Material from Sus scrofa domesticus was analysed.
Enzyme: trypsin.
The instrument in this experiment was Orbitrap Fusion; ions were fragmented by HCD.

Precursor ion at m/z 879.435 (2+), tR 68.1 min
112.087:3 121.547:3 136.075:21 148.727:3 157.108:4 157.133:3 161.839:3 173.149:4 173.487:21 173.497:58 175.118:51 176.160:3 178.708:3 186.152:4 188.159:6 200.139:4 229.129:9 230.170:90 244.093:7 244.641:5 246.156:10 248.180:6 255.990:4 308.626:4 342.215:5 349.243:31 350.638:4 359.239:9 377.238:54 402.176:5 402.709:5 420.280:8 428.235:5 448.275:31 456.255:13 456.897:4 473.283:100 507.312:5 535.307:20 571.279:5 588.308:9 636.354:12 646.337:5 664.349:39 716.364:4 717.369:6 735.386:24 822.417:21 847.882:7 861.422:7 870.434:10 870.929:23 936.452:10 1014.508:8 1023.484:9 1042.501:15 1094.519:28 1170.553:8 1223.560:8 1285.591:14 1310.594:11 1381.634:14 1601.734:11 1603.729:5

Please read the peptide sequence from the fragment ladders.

The precursor at m/z 879.435, charge 2+, has a neutral mass of 1756.855 Da.

y ladder, starting at 19.018 for water plus a proton, read from the C-terminus:
y1 175.118: +156.100 = R
y2 246.156: +71.038 = A
y3 359.239: +113.083 = L/I
y4 473.283: +114.044 = N
y5 588.308: +115.025 = D
y6 716.364: +128.056 = Q
y8 936.452: +220.088 = a gap that fits G + Y (order open)
y9 1023.484: +87.032 = S
y10 1094.519: +71.035 = A
y11 1223.560: +129.041 = E
y12 1310.594: +87.034 = S
y13 1381.634: +71.040 = A
From the final y ion to the full peptide (MH+): 376.23 = F with the terminal +229.16

Starting from a proton (1.007), the b series reads from the N-terminus:
b1 377.238: +376.231 = F with the terminal +229.16
b2 448.275: +71.037 = A
b3 535.307: +87.032 = S
b4 664.349: +129.042 = E
b5 735.386: +71.037 = A
b6 822.417: +87.031 = S
b8 1042.501: +220.084 = a gap that fits G + Y (order open)
b9 1170.553: +128.052 = Q
b10 1285.591: +115.038 = D

The steps fix (tmt)-FASEAS[220.084 Da]QDNLAR, where a mass stands for residues that they leave open. I and L are not distinguished.

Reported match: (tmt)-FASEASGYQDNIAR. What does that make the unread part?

The gap of 220.084 is GY, calculated 220.085.
Its calculated mass is 1756.858 Da, and the precursor gives 1756.855.

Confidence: 0.99
Labelled peaks: 473.283 = y4; 230.170 = cleaved tag; 377.238 = b1; 175.118 = y1; 664.349 = b4; 349.243 = a1; 448.275 = b2; 1094.519 = y10; 735.386 = b5; 870.929 = parent-NH3++; 136.075 = imm Y; 822.417 = b6; 535.307 = b3; 1042.501 = b8; 1285.591 = b10; 1381.634 = y13; 456.255 = y4-NH3; 636.354 = a4; 1310.594 = y12; 936.452 = y8; 870.434 = parent-H2O++; 246.156 = y2; 1023.484 = y9; 229.129 = y2-NH3; 588.308 = y5; 359.239 = y3; 1170.553 = b9; 1223.560 = y11; 1014.508 = a8; 420.280 = a2; 861.422 = b7-H2O; 244.093 = int(QD); 717.369 = b5-H2O; 646.337 = b4-H2O; 342.215 = y3-NH3; 507.312 = a3; 571.279 = y5-NH3; 157.108 = y1-H2O; 716.364 = y6; 112.087 = imm R-NH3